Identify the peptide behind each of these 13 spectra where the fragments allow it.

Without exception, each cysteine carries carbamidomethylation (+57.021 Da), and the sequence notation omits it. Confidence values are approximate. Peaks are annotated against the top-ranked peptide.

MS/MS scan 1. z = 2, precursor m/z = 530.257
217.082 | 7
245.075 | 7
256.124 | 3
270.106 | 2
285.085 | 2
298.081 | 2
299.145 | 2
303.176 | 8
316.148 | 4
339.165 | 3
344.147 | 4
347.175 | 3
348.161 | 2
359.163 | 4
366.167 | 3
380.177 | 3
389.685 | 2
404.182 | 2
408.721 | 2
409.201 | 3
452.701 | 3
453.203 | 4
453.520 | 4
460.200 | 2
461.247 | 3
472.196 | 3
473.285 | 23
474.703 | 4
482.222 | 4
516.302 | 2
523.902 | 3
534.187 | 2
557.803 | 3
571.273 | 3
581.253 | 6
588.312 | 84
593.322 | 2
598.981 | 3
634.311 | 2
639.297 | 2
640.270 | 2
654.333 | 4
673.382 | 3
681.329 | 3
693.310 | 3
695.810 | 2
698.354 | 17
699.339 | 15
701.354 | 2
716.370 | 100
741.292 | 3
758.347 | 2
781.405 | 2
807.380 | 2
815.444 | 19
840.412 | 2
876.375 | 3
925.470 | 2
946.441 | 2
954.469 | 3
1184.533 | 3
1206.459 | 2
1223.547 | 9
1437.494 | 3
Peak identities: a_2 (217.082), b_2 (245.075), y_2 (303.176), a_3 (316.148), b_3 (344.147), b_4 (472.196), y_4 (473.285), y_5-17 (571.273), y_5 (588.312), y_6-17 (699.339), y_6 (716.370), y_7 (815.444)
Putative peptide: DEVQN(+0.98)AVQR [near certain]
Calculated mass: 1058.4993 Da; Matched intensity: 63%; Bond coverage: 5 of 8; From protein: Collagen alpha-3(VI) chain (COL6A3, P12111)

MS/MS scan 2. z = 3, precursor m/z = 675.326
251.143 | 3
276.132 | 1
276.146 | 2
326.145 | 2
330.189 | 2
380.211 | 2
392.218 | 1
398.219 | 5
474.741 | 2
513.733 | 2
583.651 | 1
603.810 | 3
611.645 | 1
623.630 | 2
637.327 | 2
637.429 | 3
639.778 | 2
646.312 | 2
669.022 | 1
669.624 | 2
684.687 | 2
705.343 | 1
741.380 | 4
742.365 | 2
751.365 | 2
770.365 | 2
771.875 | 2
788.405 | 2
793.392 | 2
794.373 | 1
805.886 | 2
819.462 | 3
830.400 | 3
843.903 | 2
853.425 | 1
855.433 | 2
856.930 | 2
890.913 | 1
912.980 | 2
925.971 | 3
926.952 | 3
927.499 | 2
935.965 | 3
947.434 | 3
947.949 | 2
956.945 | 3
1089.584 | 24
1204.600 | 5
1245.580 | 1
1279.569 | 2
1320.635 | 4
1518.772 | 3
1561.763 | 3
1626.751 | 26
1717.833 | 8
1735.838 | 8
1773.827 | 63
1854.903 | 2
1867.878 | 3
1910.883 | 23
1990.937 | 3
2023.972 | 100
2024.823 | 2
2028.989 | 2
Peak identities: b_3-18 (380.211), b_3 (398.219), b_6 (705.343), y_13^2 (770.365), b_14^2 (794.373), b_15^2 (843.903), y_16-17^2 (947.434), y_9 (1089.584), y_10 (1204.600), y_14 (1626.751), y_15 (1773.827), y_16 (1910.883), parent (2023.972)
Putative peptide: IHFSGYDN(+0.98)DRPGNLVYR [very likely]
Calculated mass: 2022.9548 Da; Matched intensity: 68%; Bond coverage: 9 of 16; From protein: Serine protease 23 (PRSS23, O95084)

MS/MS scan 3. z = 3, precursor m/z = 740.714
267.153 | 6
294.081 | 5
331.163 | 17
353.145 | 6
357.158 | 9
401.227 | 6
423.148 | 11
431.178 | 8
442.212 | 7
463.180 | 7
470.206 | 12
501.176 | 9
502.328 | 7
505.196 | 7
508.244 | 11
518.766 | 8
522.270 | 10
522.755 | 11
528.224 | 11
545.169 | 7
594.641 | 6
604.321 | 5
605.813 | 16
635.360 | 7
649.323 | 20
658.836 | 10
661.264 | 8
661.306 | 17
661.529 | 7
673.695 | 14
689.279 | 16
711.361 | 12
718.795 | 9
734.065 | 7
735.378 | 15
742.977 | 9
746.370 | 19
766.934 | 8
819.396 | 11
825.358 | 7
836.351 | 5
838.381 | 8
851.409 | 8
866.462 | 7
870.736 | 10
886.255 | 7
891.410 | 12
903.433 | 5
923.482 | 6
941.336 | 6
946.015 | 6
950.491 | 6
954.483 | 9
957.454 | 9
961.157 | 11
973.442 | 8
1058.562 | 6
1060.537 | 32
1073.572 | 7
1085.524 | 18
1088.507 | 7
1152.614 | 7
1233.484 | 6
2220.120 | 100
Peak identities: b_3 (331.163), y_4-17 (508.244), y_9-17^2 (522.270), b_11^2 (649.323), y_13^2 (766.934), y_8 (923.482), y_9 (1060.537), parent (2220.120)
Putative peptide: SDKNNEFIVIHN(+0.98)GIITNYK [toss-up]

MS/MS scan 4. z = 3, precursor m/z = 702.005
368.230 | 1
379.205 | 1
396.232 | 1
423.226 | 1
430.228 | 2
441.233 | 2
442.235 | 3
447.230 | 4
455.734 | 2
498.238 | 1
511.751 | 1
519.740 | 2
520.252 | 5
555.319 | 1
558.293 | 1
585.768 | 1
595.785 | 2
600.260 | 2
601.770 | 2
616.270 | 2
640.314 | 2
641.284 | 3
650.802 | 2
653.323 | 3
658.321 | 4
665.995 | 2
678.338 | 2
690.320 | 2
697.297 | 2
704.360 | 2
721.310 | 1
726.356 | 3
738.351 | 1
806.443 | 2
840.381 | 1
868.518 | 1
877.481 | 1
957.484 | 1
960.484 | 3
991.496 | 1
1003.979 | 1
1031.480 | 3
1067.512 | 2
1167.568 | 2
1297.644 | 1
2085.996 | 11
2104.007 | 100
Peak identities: y_3-17 (368.230), b_3-18 (423.226), b_3 (441.233), b_8^2 (519.740), b_10-18^2 (641.284), b_5 (653.323), y_11^2 (726.356), y_9 (1167.568), parent (2104.007)
Putative peptide: RFHPDHFTCTFCLRPL [likely]

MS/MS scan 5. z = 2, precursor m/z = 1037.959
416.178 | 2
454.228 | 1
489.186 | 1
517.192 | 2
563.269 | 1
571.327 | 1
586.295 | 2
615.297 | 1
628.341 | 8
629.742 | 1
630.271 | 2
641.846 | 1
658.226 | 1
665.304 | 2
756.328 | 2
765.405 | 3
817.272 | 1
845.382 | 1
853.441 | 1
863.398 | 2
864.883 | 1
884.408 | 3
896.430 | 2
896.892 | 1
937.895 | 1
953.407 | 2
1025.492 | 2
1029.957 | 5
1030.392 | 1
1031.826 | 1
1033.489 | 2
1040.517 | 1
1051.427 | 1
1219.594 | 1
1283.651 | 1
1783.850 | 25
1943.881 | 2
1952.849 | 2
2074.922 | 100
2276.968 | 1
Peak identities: b_4 (517.192), y_5 (571.327), y_6 (628.341), b_5 (630.271), y_7 (765.405), y_8 (896.430), y_9 (1025.492), y_15 (1783.850), y_16 (1943.881), parent (2074.922)
Putative peptide: MCPQLQ(+0.98)QYEMHGPEGLR [toss-up] / MCPQLQQ(+0.98)YEMHGPEGLR [toss-up]
The site of the modification is ambiguous.
From protein: Alpha-2-macroglobulin (A2M, P01023)

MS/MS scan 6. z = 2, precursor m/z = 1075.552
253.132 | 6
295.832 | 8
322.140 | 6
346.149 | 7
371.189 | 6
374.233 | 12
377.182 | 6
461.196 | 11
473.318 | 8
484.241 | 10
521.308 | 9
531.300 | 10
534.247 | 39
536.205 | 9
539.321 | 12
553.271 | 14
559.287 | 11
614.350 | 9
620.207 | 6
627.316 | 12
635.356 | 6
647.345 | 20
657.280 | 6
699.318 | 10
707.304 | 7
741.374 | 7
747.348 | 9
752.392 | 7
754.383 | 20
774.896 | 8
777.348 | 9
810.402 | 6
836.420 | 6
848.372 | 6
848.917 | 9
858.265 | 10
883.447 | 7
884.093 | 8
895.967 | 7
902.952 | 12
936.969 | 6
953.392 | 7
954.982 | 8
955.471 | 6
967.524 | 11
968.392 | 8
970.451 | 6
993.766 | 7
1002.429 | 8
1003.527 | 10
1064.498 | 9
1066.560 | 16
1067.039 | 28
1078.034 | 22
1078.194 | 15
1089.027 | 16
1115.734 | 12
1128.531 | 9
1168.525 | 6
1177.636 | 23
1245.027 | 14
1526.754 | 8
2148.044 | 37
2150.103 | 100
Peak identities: b_5-18 (539.321), y_5 (553.271), b_6 (614.350), b_9-18 (883.447), y_18^2 (954.982), parent-18^2 (1066.560), parent-17^2 (1067.039), b_14 (1526.754), parent (2150.103)
Putative peptide: LQLTTGGETQQQIQAAMGFK [toss-up] / PDTVGQRGGSRPSPGPIRCR [long shot]
Different peptides fit this precursor.

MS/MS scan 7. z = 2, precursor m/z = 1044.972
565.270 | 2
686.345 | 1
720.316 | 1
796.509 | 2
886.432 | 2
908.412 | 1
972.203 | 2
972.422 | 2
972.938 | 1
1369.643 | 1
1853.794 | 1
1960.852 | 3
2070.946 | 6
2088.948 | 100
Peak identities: y_8 (908.412), b_18-18 (1853.794), parent (2088.948)
Putative peptide: SEASAFGASHHVAYFEASAK with a sodium ion in place of a proton (+21.982 Da) (unlocalised) [toss-up]

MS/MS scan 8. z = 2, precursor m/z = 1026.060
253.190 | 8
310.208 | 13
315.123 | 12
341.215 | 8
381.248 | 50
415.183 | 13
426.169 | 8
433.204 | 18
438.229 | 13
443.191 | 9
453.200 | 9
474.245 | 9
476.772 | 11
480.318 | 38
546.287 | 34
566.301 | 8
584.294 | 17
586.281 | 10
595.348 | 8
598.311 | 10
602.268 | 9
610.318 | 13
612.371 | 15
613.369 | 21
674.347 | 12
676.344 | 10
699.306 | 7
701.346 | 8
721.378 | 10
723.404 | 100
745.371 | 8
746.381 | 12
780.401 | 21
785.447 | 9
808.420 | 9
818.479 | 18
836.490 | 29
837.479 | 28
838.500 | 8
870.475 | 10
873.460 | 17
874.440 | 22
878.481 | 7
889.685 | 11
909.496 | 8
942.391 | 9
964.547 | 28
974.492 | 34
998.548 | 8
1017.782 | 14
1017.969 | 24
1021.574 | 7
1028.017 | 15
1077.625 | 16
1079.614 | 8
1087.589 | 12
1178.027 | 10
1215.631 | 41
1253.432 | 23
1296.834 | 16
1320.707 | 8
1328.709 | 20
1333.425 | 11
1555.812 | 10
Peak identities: b_2 (253.190), b_3 (310.208), int(IGAV) (341.215), b_4 (381.248), y_3 (433.204), b_5 (480.318), y_4 (546.287), b_6 (595.348), y_5 (674.347), b_7 (723.404), y_6 (745.371), b_8-18 (818.479), b_8 (836.490), y_7 (873.460), b_9 (964.547), y_8 (974.492), b_10 (1077.625), y_9 (1087.589), y_10 (1215.631), y_11 (1328.709)
Putative peptide: (+26.02)-IIGAVDQIQLTQAQLEER [very likely]
Calculated mass: 2050.1059 Da; Matched intensity: 49%; Bond coverage: 14 of 17; From protein: Caveolae-associated protein 1 (CAVIN1, Q6NZI2)

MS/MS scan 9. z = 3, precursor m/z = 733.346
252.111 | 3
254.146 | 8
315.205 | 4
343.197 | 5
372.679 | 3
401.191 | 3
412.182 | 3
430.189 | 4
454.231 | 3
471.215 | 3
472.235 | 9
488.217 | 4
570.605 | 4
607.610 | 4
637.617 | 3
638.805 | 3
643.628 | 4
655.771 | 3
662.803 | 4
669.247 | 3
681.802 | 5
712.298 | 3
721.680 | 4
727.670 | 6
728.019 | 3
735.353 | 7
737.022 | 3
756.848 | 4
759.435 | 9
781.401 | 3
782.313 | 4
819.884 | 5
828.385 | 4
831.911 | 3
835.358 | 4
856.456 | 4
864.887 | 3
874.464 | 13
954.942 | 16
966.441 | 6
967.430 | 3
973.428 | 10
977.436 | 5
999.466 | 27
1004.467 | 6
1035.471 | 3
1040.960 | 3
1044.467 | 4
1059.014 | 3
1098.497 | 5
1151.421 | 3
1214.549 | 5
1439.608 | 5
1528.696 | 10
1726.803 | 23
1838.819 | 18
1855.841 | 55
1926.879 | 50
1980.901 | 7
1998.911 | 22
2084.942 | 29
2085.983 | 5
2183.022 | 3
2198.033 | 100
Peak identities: int(NH) (252.111), b_3-18 (254.146), a_4 (315.205), b_4 (343.197), b_5-18 (454.231), b_5 (472.235), y_12^2 (638.805), parent-17^3 (727.670), y_8 (759.435), y_15-17^2 (819.884), y_15^2 (828.385), y_9-18 (856.456), y_9 (874.464), y_18-18^2 (954.942), y_19^2 (999.466), b_13 (1439.608), y_16 (1726.803), y_17-17 (1838.819), y_17 (1855.841), y_18 (1926.879), y_19-17 (1980.901), y_20 (2084.942), parent (2198.033)
Putative peptide: LSAAEAQNHCNQN(+0.98)GGNLATVK [very likely]
Calculated mass: 2197.0182 Da; Matched intensity: 68%; Bond coverage: 9 of 20; From protein: Complement component C1q receptor (CD93, Q9NPY3)

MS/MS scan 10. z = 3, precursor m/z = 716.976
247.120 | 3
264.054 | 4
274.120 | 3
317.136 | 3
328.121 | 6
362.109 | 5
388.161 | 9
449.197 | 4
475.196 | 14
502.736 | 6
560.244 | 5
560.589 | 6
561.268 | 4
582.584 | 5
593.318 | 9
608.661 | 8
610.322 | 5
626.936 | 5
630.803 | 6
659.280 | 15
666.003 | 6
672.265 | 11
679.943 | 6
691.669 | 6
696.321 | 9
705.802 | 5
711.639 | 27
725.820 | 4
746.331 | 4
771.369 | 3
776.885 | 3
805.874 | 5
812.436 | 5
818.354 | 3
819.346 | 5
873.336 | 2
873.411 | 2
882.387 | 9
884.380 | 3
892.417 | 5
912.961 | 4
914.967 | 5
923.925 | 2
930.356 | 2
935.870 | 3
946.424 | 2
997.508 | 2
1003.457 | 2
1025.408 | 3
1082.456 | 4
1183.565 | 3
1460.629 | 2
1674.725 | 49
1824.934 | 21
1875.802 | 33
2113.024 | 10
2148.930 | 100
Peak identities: b_2 (274.120), int(CNS) (362.109), b_3 (388.161), b_4 (475.196), y_5 (561.268), b_6 (659.280), int(PSPQM(+15.99)N(+0.98)) (672.265), b_13-18^2 (705.802), y_7 (818.354), b_8 (884.380), y_8 (946.424), y_9 (1003.457), b_10-64 (1082.456), y_15 (1674.725), y_17 (1875.802)
Putative peptide: LCNSPSPQM(+15.99)N(+0.98)GKPCEGEAR [toss-up]

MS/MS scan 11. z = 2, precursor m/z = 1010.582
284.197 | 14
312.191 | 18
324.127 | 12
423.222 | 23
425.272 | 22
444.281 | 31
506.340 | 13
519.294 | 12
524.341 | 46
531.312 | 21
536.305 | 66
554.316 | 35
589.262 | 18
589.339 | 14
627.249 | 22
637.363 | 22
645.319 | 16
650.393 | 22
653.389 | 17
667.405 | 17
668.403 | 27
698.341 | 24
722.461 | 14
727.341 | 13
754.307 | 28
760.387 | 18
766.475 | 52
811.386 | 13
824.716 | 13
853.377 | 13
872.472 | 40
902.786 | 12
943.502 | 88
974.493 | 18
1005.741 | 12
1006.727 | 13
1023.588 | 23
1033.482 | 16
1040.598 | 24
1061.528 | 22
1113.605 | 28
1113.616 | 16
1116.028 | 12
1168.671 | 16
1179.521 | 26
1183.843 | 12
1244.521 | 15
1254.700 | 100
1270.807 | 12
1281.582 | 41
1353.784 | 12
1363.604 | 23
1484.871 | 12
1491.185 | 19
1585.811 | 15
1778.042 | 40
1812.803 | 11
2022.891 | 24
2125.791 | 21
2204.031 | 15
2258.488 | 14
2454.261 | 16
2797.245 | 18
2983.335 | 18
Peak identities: a_3 (312.191), b_4-18 (423.222), y_4 (444.281), b_5-18 (536.305), b_5 (554.316), b_6 (667.405), y_6-18 (668.403), int(PEQTIE) (698.341), b_7 (766.475), y_11 (1254.700), y_16 (1778.042)
Putative peptide: ELPTIIVPEQTIEIPSIK [very likely]
Calculated mass: 2019.1504 Da; Matched intensity: 29%; Bond coverage: 5 of 17; From protein: Apolipoprotein B-100 (APOB, P04114); Specificity: one end was not made by the enzyme

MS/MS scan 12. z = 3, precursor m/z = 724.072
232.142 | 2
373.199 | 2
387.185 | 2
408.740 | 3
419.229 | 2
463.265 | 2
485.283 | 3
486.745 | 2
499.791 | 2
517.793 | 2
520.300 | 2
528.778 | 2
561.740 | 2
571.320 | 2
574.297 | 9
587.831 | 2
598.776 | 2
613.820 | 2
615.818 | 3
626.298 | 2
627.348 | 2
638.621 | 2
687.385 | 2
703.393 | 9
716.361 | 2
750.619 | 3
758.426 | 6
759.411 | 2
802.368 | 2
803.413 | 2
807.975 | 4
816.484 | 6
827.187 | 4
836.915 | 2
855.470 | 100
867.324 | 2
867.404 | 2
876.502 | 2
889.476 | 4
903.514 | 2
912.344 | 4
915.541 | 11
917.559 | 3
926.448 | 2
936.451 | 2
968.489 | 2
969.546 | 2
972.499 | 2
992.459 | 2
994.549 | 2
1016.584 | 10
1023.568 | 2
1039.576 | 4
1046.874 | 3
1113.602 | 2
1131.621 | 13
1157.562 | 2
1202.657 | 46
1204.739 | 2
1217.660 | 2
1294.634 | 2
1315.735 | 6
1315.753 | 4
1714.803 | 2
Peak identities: y_2 (232.142), b_8^2 (408.740), b_10-18^2 (499.791), y_11^2 (520.300), y_6 (574.297), y_7 (687.385), b_7 (703.393), y_8 (758.426), b_8 (816.484), y_9 (855.470), b_19-18^2 (903.514), b_9 (915.541), b_10 (1016.584), y_11 (1039.576), b_11-18 (1113.602), b_11 (1131.621), b_12 (1202.657), b_13 (1315.735)
Putative peptide: AHPQGLVLVTDAIPALGLGN(+0.98)GR [very likely]
Calculated mass: 2169.1906 Da; Matched intensity: 69%; Bond coverage: 11 of 21; From protein: N-acetylglucosamine-6-phosphate deacetylase (AMDHD2, Q9Y303)

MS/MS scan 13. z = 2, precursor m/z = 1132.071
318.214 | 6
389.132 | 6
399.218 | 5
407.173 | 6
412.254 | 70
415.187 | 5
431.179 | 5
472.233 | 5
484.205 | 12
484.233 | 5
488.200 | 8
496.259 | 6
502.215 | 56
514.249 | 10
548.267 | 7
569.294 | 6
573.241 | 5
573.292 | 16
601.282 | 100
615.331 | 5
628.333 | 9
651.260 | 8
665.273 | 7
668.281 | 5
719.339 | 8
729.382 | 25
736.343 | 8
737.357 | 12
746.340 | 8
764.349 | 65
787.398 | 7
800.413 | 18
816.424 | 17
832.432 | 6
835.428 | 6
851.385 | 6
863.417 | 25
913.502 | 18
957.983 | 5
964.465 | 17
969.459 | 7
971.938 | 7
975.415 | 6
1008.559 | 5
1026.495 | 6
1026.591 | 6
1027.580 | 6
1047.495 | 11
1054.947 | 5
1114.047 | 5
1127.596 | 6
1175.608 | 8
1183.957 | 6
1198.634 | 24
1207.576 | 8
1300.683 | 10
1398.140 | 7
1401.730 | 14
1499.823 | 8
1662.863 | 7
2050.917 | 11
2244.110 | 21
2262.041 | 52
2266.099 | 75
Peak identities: y_4 (412.254), int(DIDA) (415.187), b_4 (431.179), b_5-18 (484.205), b_5 (502.215), a_6 (573.292), b_6 (601.282), y_6 (628.333), y_7 (729.382), b_7-18 (746.340), b_7 (764.349), y_8 (800.413), b_8 (863.417), y_9 (913.502), b_9 (964.465), y_10 (1026.591), b_10-18 (1047.495), y_12 (1198.634), y_16 (1662.863)
Putative peptide: SDIDAVYVTTN(+0.98)GIIATSEPPAK [very likely]
Calculated mass: 2262.1267 Da; Matched intensity: 53%; Bond coverage: 13 of 21; From protein: Nidogen-1 (NID1, P14543)

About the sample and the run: Sample species: Homo sapiens. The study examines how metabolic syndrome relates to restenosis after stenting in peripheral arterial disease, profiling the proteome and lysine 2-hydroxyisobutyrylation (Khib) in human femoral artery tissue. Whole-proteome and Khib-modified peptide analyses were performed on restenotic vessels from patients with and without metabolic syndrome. Proteins were proteolysed with trypsin. The mass spectrometer was timsTOF Pro. Processing: isotope clusters collapsed and converted to charge 1; other peaks left as measured.